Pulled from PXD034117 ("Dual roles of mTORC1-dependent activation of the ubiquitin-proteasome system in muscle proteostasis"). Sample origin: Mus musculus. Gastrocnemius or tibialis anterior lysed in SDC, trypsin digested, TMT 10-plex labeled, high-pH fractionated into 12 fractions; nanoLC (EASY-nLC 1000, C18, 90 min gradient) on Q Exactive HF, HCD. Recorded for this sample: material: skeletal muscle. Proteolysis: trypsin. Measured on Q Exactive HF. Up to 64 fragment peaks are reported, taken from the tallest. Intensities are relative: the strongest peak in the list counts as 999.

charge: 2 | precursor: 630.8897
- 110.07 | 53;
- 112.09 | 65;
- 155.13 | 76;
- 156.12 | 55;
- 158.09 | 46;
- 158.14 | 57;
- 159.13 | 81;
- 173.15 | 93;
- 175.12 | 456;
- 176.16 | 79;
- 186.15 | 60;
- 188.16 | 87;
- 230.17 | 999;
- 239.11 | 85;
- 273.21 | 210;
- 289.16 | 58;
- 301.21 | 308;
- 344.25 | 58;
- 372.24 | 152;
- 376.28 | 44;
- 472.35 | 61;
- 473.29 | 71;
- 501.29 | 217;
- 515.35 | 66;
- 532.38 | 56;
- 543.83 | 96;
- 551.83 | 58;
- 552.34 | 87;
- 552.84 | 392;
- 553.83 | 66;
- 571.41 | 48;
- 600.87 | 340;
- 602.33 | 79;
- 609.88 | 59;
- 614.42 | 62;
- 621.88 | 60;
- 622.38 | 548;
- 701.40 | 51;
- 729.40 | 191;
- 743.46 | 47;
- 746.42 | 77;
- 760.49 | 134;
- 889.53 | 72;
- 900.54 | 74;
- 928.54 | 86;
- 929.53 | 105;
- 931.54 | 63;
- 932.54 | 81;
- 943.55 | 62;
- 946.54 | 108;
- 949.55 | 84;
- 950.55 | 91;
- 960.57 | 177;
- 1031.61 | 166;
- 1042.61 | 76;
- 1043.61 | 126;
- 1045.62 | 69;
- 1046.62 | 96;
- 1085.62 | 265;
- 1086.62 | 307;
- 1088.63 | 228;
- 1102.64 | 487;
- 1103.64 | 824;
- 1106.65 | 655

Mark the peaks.
175.12 y1, 532.38 y2, 760.49 y4, 889.53 y5, 960.57 y6, 301.21 b1, 372.24 b2, 501.29 b3, 729.40 b5, 543.83 b6++, 158.09 y1-NH3, 515.35 y2-NH3, 614.42 y3-NH3, 743.46 y4-NH3, 943.55 y6-NH3, 273.21 a1, 344.25 a2, 473.29 a3, 701.40 a5, 621.88 p-H2O++, 622.38 p-NH3++, 112.09 imm(R-NH3), 230.17 cleaved tag

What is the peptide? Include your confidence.
1. [TMT6plex]-AAEEVK[TMT6plex]R, 95%

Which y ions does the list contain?
y1, y2, y4, y5 and y6.

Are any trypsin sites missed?
After K6; 1 in total.